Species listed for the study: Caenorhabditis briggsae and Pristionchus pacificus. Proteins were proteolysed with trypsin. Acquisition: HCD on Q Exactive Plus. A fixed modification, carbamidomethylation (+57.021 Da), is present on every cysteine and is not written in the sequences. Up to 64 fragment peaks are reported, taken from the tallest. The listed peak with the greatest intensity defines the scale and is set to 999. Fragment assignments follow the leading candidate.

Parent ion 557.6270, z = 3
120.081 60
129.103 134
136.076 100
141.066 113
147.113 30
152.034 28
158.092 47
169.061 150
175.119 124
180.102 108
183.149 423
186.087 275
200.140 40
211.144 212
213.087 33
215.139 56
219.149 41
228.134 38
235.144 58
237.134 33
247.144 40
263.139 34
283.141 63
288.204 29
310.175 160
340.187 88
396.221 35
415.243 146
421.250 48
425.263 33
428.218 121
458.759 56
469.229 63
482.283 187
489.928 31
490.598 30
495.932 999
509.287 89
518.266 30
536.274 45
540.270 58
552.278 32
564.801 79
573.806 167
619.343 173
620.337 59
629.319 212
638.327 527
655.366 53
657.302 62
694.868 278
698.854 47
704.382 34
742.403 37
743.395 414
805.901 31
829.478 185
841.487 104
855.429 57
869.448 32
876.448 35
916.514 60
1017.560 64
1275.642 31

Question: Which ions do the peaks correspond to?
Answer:
175.119 → y1 +R
288.204 → y2 +I
425.263 → y3 +H
482.283 → y4 +G
619.343 → y5 +H
310.175 → y5^2
829.478 → y7 +PI
415.243 → y7^2
916.514 → y8 +S
458.759 → y8^2
1017.560 → y9 +T
509.287 → y9^2
573.806 → y10^2 +E
1275.642 → y11 +E
638.327 → y11^2
694.868 → y12^2 +L
743.395 → y13^2 +P
495.932 → y13^3
186.087 → b2 +AN
283.141 → b3 +P
396.221 → b4 +L
564.801 → y10-H2O^2
629.319 → y11-H2O^2
169.061 → b2-NH3
158.092 → a2
183.149 → internal-PL-CO
211.144 → internal-PL
340.187 → internal-PLE
469.229 → internal-PLEE
655.366 → internal-PIHGHI

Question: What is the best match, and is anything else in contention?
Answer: ANPLEETSPIHGHIR, probability 99%